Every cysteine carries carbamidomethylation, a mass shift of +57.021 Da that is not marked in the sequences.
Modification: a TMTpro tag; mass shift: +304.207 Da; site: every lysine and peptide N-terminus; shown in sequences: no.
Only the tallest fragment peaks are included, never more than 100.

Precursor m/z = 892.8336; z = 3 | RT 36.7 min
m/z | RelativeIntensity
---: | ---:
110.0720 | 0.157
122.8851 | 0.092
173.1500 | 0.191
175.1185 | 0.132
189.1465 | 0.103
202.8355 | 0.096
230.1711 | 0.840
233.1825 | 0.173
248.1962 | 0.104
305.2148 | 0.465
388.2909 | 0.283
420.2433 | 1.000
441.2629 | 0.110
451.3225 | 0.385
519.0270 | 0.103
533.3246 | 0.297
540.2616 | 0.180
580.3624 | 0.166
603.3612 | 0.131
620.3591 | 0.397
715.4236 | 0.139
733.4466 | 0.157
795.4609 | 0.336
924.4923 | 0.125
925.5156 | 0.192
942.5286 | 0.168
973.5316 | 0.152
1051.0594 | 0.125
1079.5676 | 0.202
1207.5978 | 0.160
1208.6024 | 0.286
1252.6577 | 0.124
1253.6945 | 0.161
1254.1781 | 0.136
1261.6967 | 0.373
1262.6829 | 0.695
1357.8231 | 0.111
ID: DISISEEEIKESQEK
Conf.: 0.99
Could also be: nothing close
Formula: C97[13C]21H197N21[15N]6O41; Species: Mus musculus; Order taken from the database: S5-E8, I9-K10, S12-Q13
Assigned peaks: y1 = 451.3225; y2 = 580.3624; y4 = 795.4609; y5 = 924.4923; b1 = 420.2433; b2 = 533.3246; b3 = 620.3591; b4 = 733.4466; b8 = 1207.5978; b4-H2O = 715.4236; cleaved tag = 305.2148

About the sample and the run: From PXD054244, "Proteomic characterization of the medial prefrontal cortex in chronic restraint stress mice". The sample originates from Mus musculus. Experimental condition: material: medial prefrontal cortex. Protease used: trypsin. Recorded on Orbitrap Fusion Lumos.